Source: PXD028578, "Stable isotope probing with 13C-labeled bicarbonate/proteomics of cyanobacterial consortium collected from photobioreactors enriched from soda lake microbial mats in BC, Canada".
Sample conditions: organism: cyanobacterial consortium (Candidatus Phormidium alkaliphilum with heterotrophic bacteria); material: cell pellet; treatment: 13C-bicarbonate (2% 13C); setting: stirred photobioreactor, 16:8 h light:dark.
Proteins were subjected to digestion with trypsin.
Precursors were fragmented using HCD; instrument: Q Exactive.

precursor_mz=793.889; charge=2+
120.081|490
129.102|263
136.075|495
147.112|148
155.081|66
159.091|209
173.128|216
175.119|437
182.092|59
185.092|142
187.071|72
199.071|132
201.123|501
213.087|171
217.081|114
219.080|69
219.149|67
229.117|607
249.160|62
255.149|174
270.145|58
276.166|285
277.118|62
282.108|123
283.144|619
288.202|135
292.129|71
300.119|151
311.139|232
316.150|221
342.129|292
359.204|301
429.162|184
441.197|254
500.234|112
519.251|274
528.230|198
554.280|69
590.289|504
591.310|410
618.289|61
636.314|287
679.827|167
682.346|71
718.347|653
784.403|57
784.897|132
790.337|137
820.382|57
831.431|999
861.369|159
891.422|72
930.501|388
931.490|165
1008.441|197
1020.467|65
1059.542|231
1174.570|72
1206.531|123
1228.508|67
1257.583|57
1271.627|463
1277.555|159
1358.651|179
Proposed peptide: VESPDEVLQANETR, very high
Calculated monoisotopic mass: 1585.7584 Da; Bonds covered: 11 of 13; Precursor neutral mass: 1585.763 Da; Residues whose order the peaks leave open: V1-E2, N11-E12
Matched peaks:
| m/z | ion |
|---|---|
| 175.119 | y1+ |
| 276.166 | y2+ |
| 519.251 | y4+ |
| 590.289 | y5+ |
| 718.347 | y6+ |
| 831.431 | y7+ |
| 930.501 | y8+ |
| 1059.542 | y9+ |
| 1174.570 | y10+ |
| 1271.627 | y11+ |
| 636.314 | y11++ |
| 1358.651 | y12+ |
| 679.827 | y12++ |
| 229.117 | b2+ |
| 316.150 | b3+ |
| 528.230 | b5+ |
| 201.123 | a2+ |
| 500.234 | a5+ |
| 185.092 | int SP |
| 199.071 | int ES-H2O |
| 213.087 | int PD |
| 217.081 | int ES |
| 282.108 | int SPD-H2O |
| 300.119 | int SPD |
| 342.129 | int PDE |
| 429.162 | int ESPD |
| 441.197 | int PDEV |
| 554.280 | int PDEVL |
Probably mixed in: FYAGEEANDPEFAK [z=2] - y1+ 147.112, b2+ 311.139, y5+ 591.310, y7+ 820.382, y8+ 891.422, y9+ 1020.467, y11+ 1206.531